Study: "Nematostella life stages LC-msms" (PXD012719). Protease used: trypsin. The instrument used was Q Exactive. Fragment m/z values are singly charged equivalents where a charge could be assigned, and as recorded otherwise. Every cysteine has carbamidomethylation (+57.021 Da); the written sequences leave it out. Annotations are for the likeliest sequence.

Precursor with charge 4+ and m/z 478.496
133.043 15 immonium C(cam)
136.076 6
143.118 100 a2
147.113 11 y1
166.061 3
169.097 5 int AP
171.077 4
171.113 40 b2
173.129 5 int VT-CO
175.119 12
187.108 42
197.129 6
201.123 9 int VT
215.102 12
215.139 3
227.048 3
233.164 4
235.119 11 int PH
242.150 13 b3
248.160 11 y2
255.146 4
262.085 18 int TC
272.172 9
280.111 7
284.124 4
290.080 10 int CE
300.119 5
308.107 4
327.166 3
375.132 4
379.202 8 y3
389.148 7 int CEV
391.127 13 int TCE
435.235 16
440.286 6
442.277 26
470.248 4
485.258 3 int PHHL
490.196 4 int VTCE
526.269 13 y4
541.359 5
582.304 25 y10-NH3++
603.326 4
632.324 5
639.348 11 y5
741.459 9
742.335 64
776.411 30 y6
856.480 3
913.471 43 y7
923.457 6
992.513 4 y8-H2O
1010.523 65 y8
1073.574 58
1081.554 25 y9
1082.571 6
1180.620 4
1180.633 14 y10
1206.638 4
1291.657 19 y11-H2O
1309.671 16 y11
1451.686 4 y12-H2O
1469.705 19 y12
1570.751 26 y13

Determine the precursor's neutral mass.
The expression (m/z − 1.00728) × 4 evaluates to 1909.955 Da.

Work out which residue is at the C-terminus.
Residue: lysine (K).

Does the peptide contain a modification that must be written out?
No modifications to list.

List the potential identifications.
GLAVTCEVAPHHLFMTK
Probability: 99%

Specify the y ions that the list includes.
y1, y2, y3, y4, y5, y6, y7, y8, y9, y10, y11, y12 and y13.

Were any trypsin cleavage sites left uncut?
Zero.

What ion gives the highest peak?
The peak at m/z 143.118 is assigned to a2, which represents the first 2 residues (GL), charge 1+, minus CO.

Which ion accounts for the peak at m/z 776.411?
For m/z 776.411, the assignment is y6: the last 6 residues (HLFMTK), charge 1+.